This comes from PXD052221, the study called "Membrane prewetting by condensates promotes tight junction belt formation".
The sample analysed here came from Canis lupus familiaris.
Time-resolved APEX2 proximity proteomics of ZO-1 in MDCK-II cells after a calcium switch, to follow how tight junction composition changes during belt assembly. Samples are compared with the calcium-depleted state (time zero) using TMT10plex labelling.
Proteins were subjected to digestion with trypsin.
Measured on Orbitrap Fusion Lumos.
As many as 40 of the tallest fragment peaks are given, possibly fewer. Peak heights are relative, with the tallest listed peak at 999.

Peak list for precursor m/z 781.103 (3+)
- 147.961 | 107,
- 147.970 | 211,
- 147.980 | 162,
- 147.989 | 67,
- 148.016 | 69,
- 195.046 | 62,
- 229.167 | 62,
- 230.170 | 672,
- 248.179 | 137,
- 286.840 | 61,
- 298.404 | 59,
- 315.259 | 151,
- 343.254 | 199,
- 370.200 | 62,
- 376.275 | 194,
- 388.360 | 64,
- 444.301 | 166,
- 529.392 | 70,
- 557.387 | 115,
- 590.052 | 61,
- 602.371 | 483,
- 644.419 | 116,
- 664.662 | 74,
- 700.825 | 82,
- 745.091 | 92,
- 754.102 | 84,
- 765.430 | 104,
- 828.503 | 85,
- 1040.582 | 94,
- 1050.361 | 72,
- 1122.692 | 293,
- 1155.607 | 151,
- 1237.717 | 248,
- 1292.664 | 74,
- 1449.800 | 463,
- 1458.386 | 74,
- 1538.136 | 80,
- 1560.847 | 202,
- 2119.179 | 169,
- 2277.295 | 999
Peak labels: 376.275 y1+ +K(tmt), 602.371 y3+ +PE, 765.430 y4+ +Y, 1122.692 y5+ +K(tmt), 1237.717 y6+ +D, 1449.800 y8+ +PD, 343.254 b1+ +(tmt)-L, 444.301 b2+ +T, 557.387 b3+ +L, 644.419 b4+ +S, 828.503 b6-CH4SO+, 1040.582 b8-CH4SO+, 1155.607 b9-CH4SO+, 315.259 a1+, 529.392 a3+, 230.170 tag ion
Top hit: (tmt)-LTLSM(ox)TPDDK(tmt)YPEK(tmt)
Confidence in the match: 99%
Mods: a TMT 6/10/11-plex tag on the N-terminus, oxidation on M5, a TMT 6/10/11-plex tag on K10 and a TMT 6/10/11-plex tag on K14
Elemental formula: C96[13C]12H176N19[15N]3O32S
Protein match: Presequence protease, mitochondrial (PITRM1, A0A8C0PR27)
Taxon: Canis lupus
Precursor neutral mass: 2340.287 Da
Order not fixed by the main ion series: M5-T6, P7-D8, P12-E13